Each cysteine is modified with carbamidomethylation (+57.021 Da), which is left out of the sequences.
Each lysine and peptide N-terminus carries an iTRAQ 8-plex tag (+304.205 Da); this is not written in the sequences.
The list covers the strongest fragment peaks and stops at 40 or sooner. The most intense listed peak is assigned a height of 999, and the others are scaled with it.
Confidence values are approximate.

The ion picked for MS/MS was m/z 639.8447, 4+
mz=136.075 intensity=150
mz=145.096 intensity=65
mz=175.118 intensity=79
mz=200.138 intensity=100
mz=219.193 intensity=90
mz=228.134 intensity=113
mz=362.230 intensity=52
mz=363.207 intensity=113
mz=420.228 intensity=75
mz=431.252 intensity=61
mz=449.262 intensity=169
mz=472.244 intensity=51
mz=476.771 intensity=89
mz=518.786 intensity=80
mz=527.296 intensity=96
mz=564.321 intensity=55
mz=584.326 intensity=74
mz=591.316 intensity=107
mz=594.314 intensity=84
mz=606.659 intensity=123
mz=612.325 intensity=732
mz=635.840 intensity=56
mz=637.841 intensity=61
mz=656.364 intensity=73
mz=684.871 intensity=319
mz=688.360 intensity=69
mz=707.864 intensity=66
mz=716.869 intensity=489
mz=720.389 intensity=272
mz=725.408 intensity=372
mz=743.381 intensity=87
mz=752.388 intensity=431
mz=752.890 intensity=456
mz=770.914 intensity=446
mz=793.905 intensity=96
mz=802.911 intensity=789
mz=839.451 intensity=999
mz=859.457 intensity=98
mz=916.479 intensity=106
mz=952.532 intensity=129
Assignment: GSYLNITAGTM[+15.9949]EEVYKR, high
Modified residues: oxidation on M11
Elemental formula: C98[13C]14H182N28[15N]2O35S
Precursor error: -0.7 ppm
Explained intensity: 88%
Cleavages seen: 12 of 16
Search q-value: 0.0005
Ion assignments:
mz,ion
136.08,imm. Y
175.12,y_1
200.14,int LN-CO
228.13,int LN
362.23,b_1
431.25,b_2-H2O
449.26,b_2
564.32,y_6(2+)
584.33,a_3
594.31,b_3-H2O
612.33,b_3
637.84,y_7(2+)
656.36,y_8-CH4SO(2+)
684.87,y_9-CH4SO(2+)
688.36,y_8(2+)
707.86,y_9-H2O(2+)
716.87,y_9(2+)
720.39,y_10-CH4SO(2+)
725.41,b_4
743.38,y_10-H2O(2+)
752.39,y_10(2+)
752.89,y_10(2+) M+1
770.91,y_11-CH4SO(2+)
793.91,y_11-H2O(2+)
802.91,y_11(2+)
839.45,b_5
859.46,y_12(2+)
916.48,y_13(2+)
952.53,b_6

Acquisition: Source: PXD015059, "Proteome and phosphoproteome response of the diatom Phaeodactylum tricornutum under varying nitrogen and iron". The sample was obtained from Phaeodactylum tricornutum. Sample conditions: material: cells. The proteins underwent trypsin digestion. For these measurements the instrument was LTQ Orbitrap Velos.